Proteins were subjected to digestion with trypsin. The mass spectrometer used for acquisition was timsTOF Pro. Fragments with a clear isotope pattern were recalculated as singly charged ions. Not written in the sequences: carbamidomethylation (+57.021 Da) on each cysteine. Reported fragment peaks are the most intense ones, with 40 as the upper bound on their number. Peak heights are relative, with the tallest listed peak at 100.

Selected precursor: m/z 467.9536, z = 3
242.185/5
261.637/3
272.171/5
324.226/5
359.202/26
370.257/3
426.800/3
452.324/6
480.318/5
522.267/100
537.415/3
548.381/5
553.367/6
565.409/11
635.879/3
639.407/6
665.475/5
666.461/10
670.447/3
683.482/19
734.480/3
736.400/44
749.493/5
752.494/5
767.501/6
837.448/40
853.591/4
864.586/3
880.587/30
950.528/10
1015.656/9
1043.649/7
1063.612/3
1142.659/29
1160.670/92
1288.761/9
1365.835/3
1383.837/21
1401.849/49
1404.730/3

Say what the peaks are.
mz,ion
272.171,y2 +PR
359.202,y3 +S
522.267,y4 +Y
261.637,y4^2+
736.400,y5 +K[hydroxyisobutyryl]
837.448,y6 +T
950.528,y7 +L
1063.612,y8 +I
1160.670,y9 +P
1288.761,y10 +K
242.185,b2 +LK
452.324,b4 +PI
565.409,b5 +L
666.461,b6 +T
880.587,b7 +K[hydroxyisobutyryl]
1043.649,b8 +Y
1142.659,y9-H2O
635.879,y10-H2O^2+
548.381,b5-NH3
537.415,a5
1015.656,a8
1401.849,parent
324.226,PIL internal
639.407,PILTK[hydroxyisobutyryl] internal

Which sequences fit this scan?
- LKPILTK[hydroxyisobutyryl]YSPR 90%

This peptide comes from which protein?
Neprilysin (Mme, Q61391), residues 355 to 365.